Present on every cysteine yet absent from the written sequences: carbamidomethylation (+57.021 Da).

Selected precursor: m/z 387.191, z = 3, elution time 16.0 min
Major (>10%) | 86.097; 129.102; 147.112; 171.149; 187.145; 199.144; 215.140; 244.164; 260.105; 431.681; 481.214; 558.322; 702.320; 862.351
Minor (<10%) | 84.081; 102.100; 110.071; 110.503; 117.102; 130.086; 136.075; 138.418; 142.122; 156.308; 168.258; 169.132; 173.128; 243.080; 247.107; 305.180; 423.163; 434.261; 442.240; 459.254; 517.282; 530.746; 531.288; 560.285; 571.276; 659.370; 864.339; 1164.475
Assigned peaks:
| m/z | ion |
|---|---|
| 84.081 | immonium K-NH3 |
| 110.071 | immonium H |
| 129.102 | y1-H2O |
| 130.086 | y1-NH3 |
| 147.112 | y1 |
| 171.149 | a2 |
| 199.144 | b2 |
| 260.105 | internal VC |
| 305.180 | y3 |
| 423.163 | y7-NH3 2+ |
| 431.681 | y7 2+ |
| 442.240 | y4 |
| 481.214 | y8 2+ |
| 530.746 | y9 2+ |
| 571.276 | y5 |
| 702.320 | y6 |
| 862.351 | y7 |
Likeliest peptide: VVVCMEHSAK (0.99)
Modified residues: only the fixed ones; Molecular formula: C48H82N14O15S2; Monoisotopic mass: 1158.5526 Da; Bonds covered: 8 of 9; Protein match: Succinyl-CoA:3-ketoacid-coenzyme A transferase (PSYICH_LOCUS3813, A0A9P0G913); Location: 442-451; Order not fixed by the main ion series: S8-A9

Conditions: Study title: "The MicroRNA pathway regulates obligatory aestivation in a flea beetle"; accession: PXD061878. The biological material was derived from Psylliodes chrysocephalus. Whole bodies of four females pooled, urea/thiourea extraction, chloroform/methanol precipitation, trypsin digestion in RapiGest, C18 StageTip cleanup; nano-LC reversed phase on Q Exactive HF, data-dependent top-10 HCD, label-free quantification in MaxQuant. Sample details: material: whole body, adult females (pool of 4). Proteolytic enzyme: trypsin. Fragmentation technique: HCD.